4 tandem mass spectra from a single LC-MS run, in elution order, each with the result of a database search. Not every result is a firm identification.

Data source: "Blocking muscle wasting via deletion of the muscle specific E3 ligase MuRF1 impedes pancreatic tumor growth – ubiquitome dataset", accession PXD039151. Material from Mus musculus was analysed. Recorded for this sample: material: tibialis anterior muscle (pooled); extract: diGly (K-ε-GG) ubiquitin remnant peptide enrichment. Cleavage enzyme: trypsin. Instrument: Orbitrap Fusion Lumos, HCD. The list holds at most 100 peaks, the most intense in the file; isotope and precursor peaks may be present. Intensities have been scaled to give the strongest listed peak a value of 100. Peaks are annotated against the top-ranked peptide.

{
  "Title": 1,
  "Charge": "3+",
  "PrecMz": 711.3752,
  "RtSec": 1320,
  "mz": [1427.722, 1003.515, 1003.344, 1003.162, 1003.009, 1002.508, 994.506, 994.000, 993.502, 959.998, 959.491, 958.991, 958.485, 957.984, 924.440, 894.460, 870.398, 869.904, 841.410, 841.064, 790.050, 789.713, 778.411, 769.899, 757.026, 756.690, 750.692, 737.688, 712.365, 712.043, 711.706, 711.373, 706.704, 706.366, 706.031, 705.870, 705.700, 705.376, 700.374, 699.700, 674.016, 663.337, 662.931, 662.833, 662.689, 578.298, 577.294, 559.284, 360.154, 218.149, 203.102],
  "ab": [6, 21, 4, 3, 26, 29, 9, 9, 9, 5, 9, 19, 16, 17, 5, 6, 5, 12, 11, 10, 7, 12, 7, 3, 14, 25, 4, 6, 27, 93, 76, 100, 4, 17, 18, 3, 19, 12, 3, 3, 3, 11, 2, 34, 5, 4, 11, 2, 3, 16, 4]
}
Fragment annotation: y(2) (218.149), y(5) (577.294), y(16)++ (1002.508), b(11) (1427.722), b(12)++ (778.411), b(15)++ (957.984), b(16)++ (993.502), y(5)-H2O (559.284), y(12)-NH3++ (700.374), b(12)-NH3++ (769.899), precursor-H2O+++ (705.376), precursor-NH3+++ (705.700), precursor+++ (711.373), int PFD (360.154), y(5) 13C (578.298), precursor-NH3+++ 13C (706.031), precursor-NH3+++ 13C2 (706.366), precursor-NH3+++ 13C3 (706.704), precursor+++ 13C (711.706), precursor+++ 13C2 (712.043), b(15)++ 13C (958.485), b(15)++ 13C2 (958.991), b(15)++ 13C3 (959.491), b(16)++ 13C (994.000), b(16)++ 13C2 (994.506), y(16)++ 13C (1003.009), y(16)++ 13C2 (1003.515)
Match: KSEK(gg)ERIEAQNKPFDAK 60%; KSEKERIEAQNK(gg)PFDAK 30%
Neutral mass: 2131.104 Da

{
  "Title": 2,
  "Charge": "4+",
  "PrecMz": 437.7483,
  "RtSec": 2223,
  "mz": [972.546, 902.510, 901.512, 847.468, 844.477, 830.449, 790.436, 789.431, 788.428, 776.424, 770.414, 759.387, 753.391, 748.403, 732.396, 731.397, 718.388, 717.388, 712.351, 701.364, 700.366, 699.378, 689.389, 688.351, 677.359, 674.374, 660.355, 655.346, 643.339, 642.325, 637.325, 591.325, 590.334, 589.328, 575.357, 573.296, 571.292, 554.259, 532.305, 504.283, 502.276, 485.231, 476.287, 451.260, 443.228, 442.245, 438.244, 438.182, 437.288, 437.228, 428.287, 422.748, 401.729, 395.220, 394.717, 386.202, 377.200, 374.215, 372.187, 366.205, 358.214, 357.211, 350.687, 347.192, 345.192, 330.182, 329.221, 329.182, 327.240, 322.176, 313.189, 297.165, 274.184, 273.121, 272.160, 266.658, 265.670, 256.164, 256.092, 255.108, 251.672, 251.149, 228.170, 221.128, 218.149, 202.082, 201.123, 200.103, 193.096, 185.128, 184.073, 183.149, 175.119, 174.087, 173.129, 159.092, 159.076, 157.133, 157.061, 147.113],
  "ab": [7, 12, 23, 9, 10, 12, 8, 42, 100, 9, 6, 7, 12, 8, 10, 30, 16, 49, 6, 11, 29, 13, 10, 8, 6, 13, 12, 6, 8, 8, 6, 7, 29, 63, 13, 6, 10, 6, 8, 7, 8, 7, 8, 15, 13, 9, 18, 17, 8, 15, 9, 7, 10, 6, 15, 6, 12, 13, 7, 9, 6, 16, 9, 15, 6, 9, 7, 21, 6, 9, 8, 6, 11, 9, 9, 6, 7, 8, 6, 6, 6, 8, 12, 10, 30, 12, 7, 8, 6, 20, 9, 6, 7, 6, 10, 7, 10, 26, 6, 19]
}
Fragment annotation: y(1) (147.113), y(2) (218.149), y(3) (347.192), y(4) (589.328), y(5) (717.388), y(6) (788.428), y(6)++ (394.717), y(7) (901.512), y(7)++ (451.260), y(8) (972.546), b(2) (228.170), b(3) (327.240), b(4) (428.287), b(5) (575.357), b(6) (689.389), b(7) (776.424), b(8) (847.468), y(2)-NH3 (201.123), y(3)-H2O (329.182), y(5)-H2O (699.378), y(5)-NH3 (700.366), y(5)-NH3++ (350.687), y(6)-H2O (770.414), y(6)-NH3++ (386.202), y(7)-H2O++ (442.245), b(8)-NH3 (830.449), int AL-CO (157.133), int SA (159.076), int NS-CO (174.087), int NS-H2O (184.073), int AL (185.128), int AQ (200.103), int NS (202.082), int NSA-H2O (255.108), int ALA (256.164), int SAL (272.160), int NSA (273.121), int LAQ (313.189), int K(gg)E (372.187), int KVTF (476.287), y(3)-H2O 13C (330.182), y(6)++ 13C (395.220), y(4) 13C (590.334), y(5)-NH3 13C (701.364), y(5) 13C (718.388), y(6) 13C (789.431), y(6) 13C2 (790.436), y(7) 13C (902.510)
Match: VKVTFNSALAQK(gg)EAK 99%
Neutral mass: 1746.964 Da
Order not fixed by the main ion series: V1-K2

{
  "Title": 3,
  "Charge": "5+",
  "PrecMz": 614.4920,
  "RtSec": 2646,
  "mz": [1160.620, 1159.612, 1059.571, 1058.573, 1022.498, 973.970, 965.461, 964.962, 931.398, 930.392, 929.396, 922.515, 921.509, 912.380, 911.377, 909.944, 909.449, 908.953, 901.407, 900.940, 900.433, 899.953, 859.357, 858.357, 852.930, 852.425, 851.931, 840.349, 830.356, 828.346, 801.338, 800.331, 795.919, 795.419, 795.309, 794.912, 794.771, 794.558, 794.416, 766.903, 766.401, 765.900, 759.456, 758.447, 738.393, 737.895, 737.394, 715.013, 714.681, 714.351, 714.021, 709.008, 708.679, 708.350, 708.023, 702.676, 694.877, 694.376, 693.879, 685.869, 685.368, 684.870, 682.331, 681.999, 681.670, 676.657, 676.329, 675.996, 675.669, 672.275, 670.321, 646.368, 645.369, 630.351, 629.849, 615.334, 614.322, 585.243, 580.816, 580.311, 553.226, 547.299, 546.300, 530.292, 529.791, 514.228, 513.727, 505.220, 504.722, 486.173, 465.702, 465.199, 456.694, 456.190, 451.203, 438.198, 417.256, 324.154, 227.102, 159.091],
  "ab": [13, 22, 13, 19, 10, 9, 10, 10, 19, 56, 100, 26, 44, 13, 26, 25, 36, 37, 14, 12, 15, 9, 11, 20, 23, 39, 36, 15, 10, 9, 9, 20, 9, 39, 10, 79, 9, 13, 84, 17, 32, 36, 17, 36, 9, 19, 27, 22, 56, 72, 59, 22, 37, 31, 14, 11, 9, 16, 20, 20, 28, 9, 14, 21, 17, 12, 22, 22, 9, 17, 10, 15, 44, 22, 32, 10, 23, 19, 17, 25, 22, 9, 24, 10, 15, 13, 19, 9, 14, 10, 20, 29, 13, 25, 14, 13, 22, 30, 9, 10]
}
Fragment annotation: y(2) (417.256), y(3) (546.300), y(4) (645.369), y(5) (758.447), y(6) (921.509), y(7) (1058.573), y(7)++ (529.791), y(8) (1159.612), y(8)++ (580.311), y(9)++ (629.849), y(10)++ (693.879), y(11)++ (737.394), y(12)++ (765.900), y(13)++ (794.416), y(14)++ (851.931), y(15)++ (908.953), y(17)+++ (681.670), y(18)+++ (714.021), b(4) (486.173), b(5) (585.243), b(6) (672.275), b(7) (858.357), b(8) (929.396), b(8)++ (465.199), b(9)++ (513.727), y(10)-H2O++ (684.870), y(10)-NH3++ (685.368), y(15)-H2O++ (899.953), y(15)-NH3++ (900.433), y(16)-NH3++ (964.962), b(7)-H2O (840.349), b(8)-H2O (911.377), b(8)-H2O++ (456.190), b(9)-H2O++ (504.722), a(7) (830.356), int PE (227.102), int PPE (324.154), int PPEN (438.198), int PPEND (553.226), W immonium (159.091), b(8)-H2O++ 13C (456.694), b(8)++ 13C (465.702), b(9)-H2O++ 13C (505.220), b(9)++ 13C (514.228), y(7)++ 13C (530.292), y(3) 13C (547.299), y(8)++ 13C (580.816), y(9)++ 13C (630.351), y(4) 13C (646.368), y(17)+++ 13C (681.999), y(17)+++ 13C2 (682.331), y(10)-NH3++ 13C (685.869), y(10)++ 13C (694.376), y(10)++ 13C2 (694.877), y(18)+++ 13C (714.351), y(18)+++ 13C2 (714.681), y(18)+++ 13C3 (715.013), y(11)++ 13C (737.895), y(11)++ 13C2 (738.393), y(5) 13C (759.456), y(12)++ 13C (766.401), y(12)++ 13C2 (766.903), y(13)++ 13C (794.912), y(13)++ 13C2 (795.419), y(13)++ 13C3 (795.919), y(14)++ 13C (852.425), y(14)++ 13C2 (852.930), b(7) 13C (859.357), y(15)-NH3++ 13C (900.940), y(15)++ 13C (909.449), y(15)++ 13C2 (909.944), b(8)-H2O 13C (912.380), y(6) 13C (922.515), b(8) 13C (930.392), b(8) 13C2 (931.398), y(16)-NH3++ 13C (965.461), y(7) 13C (1059.571), y(8) 13C (1160.620)
Match: TSC(cam)HVSWAPPENDGGSQVTHYIVEK(gg)R 99%
Neutral mass: 3067.424 Da
Order not fixed by the main ion series: T1-H4, P10-E11, K25-R26

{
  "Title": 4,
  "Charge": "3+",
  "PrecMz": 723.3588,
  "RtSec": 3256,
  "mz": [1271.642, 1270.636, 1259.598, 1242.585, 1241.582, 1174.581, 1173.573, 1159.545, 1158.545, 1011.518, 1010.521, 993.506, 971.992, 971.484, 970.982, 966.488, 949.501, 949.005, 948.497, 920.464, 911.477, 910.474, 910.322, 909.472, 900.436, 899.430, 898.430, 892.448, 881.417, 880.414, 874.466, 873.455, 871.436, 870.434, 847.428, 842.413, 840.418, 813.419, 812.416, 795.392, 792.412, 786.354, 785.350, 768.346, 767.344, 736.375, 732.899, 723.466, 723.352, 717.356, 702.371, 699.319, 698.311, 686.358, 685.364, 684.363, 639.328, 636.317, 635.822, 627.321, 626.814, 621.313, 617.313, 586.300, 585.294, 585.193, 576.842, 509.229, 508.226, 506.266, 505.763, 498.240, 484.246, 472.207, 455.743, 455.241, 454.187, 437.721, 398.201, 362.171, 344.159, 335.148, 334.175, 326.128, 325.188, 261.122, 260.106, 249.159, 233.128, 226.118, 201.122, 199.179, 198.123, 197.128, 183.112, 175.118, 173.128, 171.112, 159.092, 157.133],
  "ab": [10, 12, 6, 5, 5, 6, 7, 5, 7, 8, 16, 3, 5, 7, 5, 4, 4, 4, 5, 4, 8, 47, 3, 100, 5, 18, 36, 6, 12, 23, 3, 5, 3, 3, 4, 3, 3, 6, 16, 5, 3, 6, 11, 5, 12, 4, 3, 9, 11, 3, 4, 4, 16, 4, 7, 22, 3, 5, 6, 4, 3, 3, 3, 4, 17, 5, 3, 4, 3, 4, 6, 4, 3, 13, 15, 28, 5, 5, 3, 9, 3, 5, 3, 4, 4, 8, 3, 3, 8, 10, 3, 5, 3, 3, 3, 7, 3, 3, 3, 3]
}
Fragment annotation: y(1) (175.118), y(2) (335.148), y(3) (472.207), y(4) (585.294), y(5) (684.363), y(6) (812.416), y(7) (909.472), y(7)++ (455.241), y(8) (1010.521), y(8)++ (505.763), y(9) (1173.573), y(10) (1270.636), y(10)++ (635.822), y(13)++ (792.412), b(2) (260.106), b(4) (454.187), b(6) (698.311), b(7) (785.350), b(8) (898.430), b(9)++ (498.240), b(10) (1158.545), b(11) (1259.598), y(5)-NH3++ (334.175), y(6)-NH3 (795.392), y(6)-NH3++ (398.201), y(7)-NH3 (892.448), y(8)-NH3 (993.506), y(10)-H2O++ (626.814), b(7)-H2O (767.344), b(8)-H2O (880.414), b(11)-H2O (1241.582), b(15)-NH3++ (840.418), a(8) (870.434), precursor-H2O+++ (717.356), precursor+++ (723.352), int IS-CO (173.128), int IS-H2O (183.112), int PQ-CO (198.123), int IS (201.122), int PQ (226.118), int PY-CO (233.128), int PY (261.122), int PQV (325.188), int GHM (326.128), int PYT-H2O (344.159), int PYT (362.171), y(7)++ 13C (455.743), y(8)++ 13C (506.266), y(4) 13C (586.300), y(10)-H2O++ 13C (627.321), y(5) 13C (685.364), b(6) 13C (699.319), b(7)-H2O 13C (768.346), b(7) 13C (786.354), y(6) 13C (813.419), a(8) 13C (871.436), b(8)-H2O 13C (881.417), b(8) 13C (899.430), b(8) 13C2 (900.436), y(7) 13C (910.474), y(7) 13C2 (911.477), y(8) 13C (1011.518), b(10) 13C (1159.545), y(9) 13C (1174.581), b(11)-H2O 13C (1242.585), y(10) 13C (1271.642)
Match: MQGHMISLPYTPQVLHC(cam)R 99%
Neutral mass: 2167.055 Da
Order not fixed by the main ion series: M1-Q2, G3-H4